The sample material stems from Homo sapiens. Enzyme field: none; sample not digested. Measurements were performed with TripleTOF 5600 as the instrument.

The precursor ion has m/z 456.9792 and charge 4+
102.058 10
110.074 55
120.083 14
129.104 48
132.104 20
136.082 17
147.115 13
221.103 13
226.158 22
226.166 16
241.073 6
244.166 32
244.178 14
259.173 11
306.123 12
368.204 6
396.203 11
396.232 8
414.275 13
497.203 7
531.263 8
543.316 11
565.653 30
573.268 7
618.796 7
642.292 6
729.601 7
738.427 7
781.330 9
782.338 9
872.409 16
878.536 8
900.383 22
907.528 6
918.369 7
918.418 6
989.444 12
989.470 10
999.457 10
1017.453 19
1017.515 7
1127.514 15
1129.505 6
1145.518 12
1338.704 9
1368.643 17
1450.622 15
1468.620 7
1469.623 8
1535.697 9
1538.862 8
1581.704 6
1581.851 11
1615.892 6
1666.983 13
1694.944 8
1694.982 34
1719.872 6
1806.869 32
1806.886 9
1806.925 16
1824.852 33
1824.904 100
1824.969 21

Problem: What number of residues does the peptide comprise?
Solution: 15 amino acid residues.

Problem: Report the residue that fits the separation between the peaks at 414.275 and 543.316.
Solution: The spacing comes out at 129.041. That corresponds to glutamate (E), residue mass 129.043.

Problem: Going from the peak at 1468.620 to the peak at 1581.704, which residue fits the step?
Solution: Measured gap 113.084 versus residue mass 113.084: a match to leucine or isoleucine (L/I).

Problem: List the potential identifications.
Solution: EQRYTCHVQHEGLPK
Chance of being right: 0.99

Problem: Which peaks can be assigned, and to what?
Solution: a1 = 102.058, Imm-H = 110.074, y1-H2O = 129.104, y1 = 147.115, y2-H2O = 226.158, b2-NH3 = 241.073, y2 = 244.166, b3-H2O = 396.203, y4 = 414.275, y5 = 543.316, b9++ = 573.268, b6 = 781.330, b13-H2O++ = 782.338, b7-H2O = 900.383, y8 = 907.528, b7 = 918.369, a8 = 989.470, b8-H2O = 999.457, b8 = 1017.453, b9-H2O = 1127.514, b9 = 1145.518, b12-H2O = 1450.622, b12 = 1468.620, b12 iso1 = 1469.623, b13 = 1581.704, precursor = 1824.904